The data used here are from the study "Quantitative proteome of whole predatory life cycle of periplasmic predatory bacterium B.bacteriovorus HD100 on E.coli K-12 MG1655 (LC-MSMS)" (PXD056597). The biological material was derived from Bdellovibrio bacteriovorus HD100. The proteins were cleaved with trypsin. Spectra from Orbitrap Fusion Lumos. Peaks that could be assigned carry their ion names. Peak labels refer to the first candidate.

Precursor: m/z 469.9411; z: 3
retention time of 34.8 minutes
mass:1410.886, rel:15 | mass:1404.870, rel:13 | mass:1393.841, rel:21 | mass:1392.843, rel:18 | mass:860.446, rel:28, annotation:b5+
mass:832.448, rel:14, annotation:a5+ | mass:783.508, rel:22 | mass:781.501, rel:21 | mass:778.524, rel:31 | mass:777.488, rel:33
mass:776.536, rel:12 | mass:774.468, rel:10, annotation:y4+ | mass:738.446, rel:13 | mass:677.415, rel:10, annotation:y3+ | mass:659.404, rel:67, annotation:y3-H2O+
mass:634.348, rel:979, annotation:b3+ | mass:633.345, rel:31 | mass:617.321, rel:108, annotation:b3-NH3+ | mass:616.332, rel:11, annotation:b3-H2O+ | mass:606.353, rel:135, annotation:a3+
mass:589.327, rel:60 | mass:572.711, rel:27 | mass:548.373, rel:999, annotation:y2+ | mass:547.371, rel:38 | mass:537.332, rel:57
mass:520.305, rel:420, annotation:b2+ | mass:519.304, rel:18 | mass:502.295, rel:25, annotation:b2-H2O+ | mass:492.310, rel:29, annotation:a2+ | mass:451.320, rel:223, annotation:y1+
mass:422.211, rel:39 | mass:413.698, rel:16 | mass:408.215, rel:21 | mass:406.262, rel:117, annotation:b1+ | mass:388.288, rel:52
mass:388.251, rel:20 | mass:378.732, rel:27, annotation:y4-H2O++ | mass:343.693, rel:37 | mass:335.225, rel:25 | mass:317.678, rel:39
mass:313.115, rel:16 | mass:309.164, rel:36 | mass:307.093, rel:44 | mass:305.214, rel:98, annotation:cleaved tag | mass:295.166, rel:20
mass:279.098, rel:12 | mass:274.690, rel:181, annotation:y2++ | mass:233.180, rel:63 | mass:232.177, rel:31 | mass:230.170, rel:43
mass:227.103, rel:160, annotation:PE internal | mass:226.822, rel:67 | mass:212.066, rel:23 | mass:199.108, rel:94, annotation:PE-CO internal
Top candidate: [+304.2071]-TNNPEPK[+304.2071] (confidence 99%)
Mods: a TMTpro tag on the N-terminus and a TMTpro tag on K7; Matched intensity: 78%; Backbone bonds with an ion: 6 of 6; Protein's organism: Bdellovibrio bacteriovorus; Precursor neutral mass: 1406.801 Da; Order not fixed by the main ion series: none